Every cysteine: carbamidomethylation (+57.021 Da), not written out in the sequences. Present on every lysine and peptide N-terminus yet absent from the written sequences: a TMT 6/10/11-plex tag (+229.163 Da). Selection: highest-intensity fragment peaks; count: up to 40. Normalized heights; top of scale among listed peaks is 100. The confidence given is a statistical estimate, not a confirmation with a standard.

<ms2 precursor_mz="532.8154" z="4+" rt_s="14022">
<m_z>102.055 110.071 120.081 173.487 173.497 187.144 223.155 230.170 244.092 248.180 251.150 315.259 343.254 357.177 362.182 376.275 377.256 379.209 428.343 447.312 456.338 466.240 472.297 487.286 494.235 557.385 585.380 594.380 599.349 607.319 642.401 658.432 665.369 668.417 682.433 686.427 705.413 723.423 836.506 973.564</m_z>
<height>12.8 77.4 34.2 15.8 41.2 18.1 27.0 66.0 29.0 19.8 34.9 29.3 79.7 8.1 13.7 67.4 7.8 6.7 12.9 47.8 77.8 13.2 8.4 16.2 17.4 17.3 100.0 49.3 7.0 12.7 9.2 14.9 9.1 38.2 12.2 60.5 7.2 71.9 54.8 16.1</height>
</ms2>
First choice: LLETIDQLHLEFAK 99%
Chemical formula: C93[13C]8H164N20[15N]2O27 | Calculated monoisotopic mass: 2127.2345 Da | Error: -1.0 ppm | Matched intensity: 86% | Protein match: Actinin alpha 2 (ACTN2, A0A8D1QD64) | Residues: 510-523 | Stretches of unproven order: D6-L8
Annotation: {"y1": 376.275, "y2": 447.312, "y3": 594.380, "y4": 723.423, "y5": 836.506, "y6": 973.564, "y6 2+": 487.286, "y9 2+": 665.369, "b1": 343.254, "b2": 456.338, "b3": 585.380, "b4": 686.427, "y4-H2O": 705.413, "y8-NH3 2+": 599.349, "b4-H2O": 668.417, "a1": 315.259, "a2": 428.343, "a3": 557.385, "a4": 658.432, "int(LH-CO)": 223.155, "int(DQ)": 244.092, "int(LH)": 251.150, "int(IDQ)": 357.177, "int(QLH)": 379.209, "int(DQLH)": 494.235, "imm E": 102.055, "imm H": 110.071, "imm F": 120.081, "cleaved tag": 230.170}

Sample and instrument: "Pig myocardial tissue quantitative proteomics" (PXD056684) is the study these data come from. The sample comes from Sus scrofa domesticus. The sample: strain: Large White; material: myocardial tissue. Protease used: trypsin. MS2 spectra: HCD, acquired on Orbitrap Fusion.